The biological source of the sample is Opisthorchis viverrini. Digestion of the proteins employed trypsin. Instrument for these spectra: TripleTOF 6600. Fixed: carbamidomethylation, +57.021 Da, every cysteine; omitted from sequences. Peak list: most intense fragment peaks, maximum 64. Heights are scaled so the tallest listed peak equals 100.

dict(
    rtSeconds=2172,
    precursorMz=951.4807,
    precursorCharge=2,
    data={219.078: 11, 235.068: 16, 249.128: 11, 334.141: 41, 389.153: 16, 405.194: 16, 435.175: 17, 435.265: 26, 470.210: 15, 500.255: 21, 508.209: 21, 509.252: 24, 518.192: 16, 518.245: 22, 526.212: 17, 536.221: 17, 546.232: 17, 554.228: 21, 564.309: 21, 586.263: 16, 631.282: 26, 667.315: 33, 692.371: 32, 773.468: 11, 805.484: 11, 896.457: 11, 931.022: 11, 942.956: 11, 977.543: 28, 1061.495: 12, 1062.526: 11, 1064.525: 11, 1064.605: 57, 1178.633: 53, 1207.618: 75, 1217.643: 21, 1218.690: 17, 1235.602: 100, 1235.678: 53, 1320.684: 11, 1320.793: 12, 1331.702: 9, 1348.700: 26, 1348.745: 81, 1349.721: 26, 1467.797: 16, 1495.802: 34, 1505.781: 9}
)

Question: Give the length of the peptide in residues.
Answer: The peptide is 17 residues long.

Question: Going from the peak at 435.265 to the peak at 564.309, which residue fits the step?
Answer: Here the gap is 129.044, a match for glutamate (E) with its residue mass of 129.043.

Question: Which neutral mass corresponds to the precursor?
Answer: 1900.947 Da, from (m/z − 1.00728) × 2.

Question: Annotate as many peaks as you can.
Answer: b(2)+ (219.078), b(4)-H2O+ (389.153), y(3)+ (435.265), b(5)-H2O+ (536.221), b(5)+ (554.228), y(4)+ (564.309), b(6)+ (667.315), y(5)+ (692.371), parent-NH3++ (942.956), y(8)+ (977.543), y(10)+ (1178.633), y(11)-H2O+ (1217.643), y(12)-NH3+ (1331.702), y(12)+ (1348.700), y(13)+ (1495.802)

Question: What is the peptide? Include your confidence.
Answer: MSSTFIGNSTAIQELFR
Conf.: 0.99

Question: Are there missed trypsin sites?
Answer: Zero missed sites.

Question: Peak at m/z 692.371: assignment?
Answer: m/z 692.371 is y(5)+: the last 5 residues (QELFR), charge 1+.